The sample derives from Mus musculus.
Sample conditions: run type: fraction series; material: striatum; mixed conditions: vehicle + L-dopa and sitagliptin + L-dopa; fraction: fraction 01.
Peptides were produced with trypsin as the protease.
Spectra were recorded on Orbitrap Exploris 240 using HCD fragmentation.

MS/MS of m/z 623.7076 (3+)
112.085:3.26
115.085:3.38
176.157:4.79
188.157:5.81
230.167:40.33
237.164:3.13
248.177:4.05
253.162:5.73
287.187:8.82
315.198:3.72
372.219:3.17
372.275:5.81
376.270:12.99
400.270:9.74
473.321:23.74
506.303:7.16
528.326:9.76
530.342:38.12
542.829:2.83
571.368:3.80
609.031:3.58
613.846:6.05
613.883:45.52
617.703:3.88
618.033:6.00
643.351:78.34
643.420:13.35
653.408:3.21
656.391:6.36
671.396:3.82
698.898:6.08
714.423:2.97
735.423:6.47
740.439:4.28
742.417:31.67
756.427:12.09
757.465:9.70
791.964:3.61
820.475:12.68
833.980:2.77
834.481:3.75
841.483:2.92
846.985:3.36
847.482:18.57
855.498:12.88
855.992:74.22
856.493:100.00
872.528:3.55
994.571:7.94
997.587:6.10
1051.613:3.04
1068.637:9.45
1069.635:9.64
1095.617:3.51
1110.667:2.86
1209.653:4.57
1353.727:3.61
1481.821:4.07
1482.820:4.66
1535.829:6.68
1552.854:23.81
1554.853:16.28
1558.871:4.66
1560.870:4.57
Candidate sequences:
#1 [TMT6plex]-GLQDVLRTNLGPK[TMT6plex], 99%
Mods: a TMT 6/10/11-plex tag on the N-terminus and a TMT 6/10/11-plex tag on K13
Formula: C77[13C]8H147N21[15N]2O23
Calculated mass: 1868.1249 Da
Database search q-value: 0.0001
Source protein: T-complex protein 1 subunit zeta (Cct6a, P80317)
Protein positions: 29-41
Organism: Mus musculus
Neutral mass: 1868.101 Da
Annotation: imm. R-17 = 112.085, tag ion = 230.167, y2(2+) = 237.164, b1 = 287.187, a2 = 372.275, y1 = 376.270, b2 = 400.270, y2 = 473.321, b7(2+) = 506.303, b3 = 528.326, y3 = 530.342, b9(2+) = 613.846, y9(2+) = 613.883, p-18(3+) = 617.703, p-17(3+) = 618.033, b4 = 643.351, y4 = 643.420, y10(2+) = 671.396, b11(2+) = 698.898, a5 = 714.423, y11(2+) = 735.423, y5-17 = 740.439, b5 = 742.417, y5 = 757.465, y12(2+) = 791.964, y6-17 = 841.483, b6 = 855.498, b7-17 = 994.571, y7-17 = 997.587, b8-17 = 1095.617, y8-17 = 1110.667, b9-17 = 1209.653